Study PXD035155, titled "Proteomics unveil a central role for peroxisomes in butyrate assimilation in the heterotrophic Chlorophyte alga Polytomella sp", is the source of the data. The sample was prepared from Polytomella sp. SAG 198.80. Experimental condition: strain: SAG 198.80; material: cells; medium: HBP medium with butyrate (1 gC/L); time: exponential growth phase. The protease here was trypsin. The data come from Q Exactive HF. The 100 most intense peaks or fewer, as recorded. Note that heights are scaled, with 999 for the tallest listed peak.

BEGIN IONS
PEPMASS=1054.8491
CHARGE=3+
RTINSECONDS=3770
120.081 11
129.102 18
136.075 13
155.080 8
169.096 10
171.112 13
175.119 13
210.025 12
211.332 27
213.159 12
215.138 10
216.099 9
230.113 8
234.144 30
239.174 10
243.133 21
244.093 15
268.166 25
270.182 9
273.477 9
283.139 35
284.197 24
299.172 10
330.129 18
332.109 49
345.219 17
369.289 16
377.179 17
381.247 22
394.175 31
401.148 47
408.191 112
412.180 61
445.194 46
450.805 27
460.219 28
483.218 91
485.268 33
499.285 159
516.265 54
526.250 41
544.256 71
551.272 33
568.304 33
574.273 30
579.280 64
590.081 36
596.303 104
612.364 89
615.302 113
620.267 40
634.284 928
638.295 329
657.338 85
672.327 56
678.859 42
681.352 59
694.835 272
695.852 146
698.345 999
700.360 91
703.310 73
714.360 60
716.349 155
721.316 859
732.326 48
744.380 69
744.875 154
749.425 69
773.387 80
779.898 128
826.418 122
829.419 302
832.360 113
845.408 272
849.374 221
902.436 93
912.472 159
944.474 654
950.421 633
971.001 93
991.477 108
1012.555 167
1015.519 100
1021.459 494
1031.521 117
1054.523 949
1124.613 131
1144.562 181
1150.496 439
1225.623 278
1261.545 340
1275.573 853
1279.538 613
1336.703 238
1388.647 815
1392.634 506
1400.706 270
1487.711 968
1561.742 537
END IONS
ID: KAMESGQLVSDEIVIGLIEEATQSPEC(pam)SK
Probability correct: 0.90
Close rivals: none in contention
Formula: C133H224N34O50S2
Calculated monoisotopic mass: 3161.5472 Da
Precursor mass error: -6.9 ppm
Explained intensity: 60%
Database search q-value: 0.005
Protein match: adenylate kinase (PPAR00522_LOCUS13274, A0A7S0V1Q0)
Position in protein: 79-107
Labelled peaks: [(129.102, "y1-H2O"), (171.112, "int. IG"), (213.159, "int. LV"), (215.138, "int. EI-CO"), (216.099, "int. QS"), (230.113, "int. TQ"), (234.144, "y2"), (243.133, "int. EI"), (270.182, "int. VIG"), (284.197, "int. IGL"), (299.172, "int. GQL"), (330.129, "int. EEA"), (332.109, "int. SDE"), (401.148, "int. PEC(pam)"), (408.191, "y3"), (445.194, "int. SDEI"), (460.219, "b4"), (516.265, "b10++"), (634.284, "y5"), (638.295, "b12++"), (694.835, "b13++"), (703.310, "y6-H2O"), (721.316, "y6"), (732.326, "b7"), (744.380, "b14++"), (829.419, "b16++"), (832.360, "y7-NH3"), (845.408, "b8"), (849.374, "y7"), (944.474, "b9"), (950.421, "y8"), (1021.459, "y9"), (1031.521, "b10"), (1150.496, "y10"), (1261.545, "y11-H2O"), (1275.573, "b12"), (1279.538, "y11"), (1388.647, "b13"), (1392.634, "y12"), (1487.711, "y13-H2O")]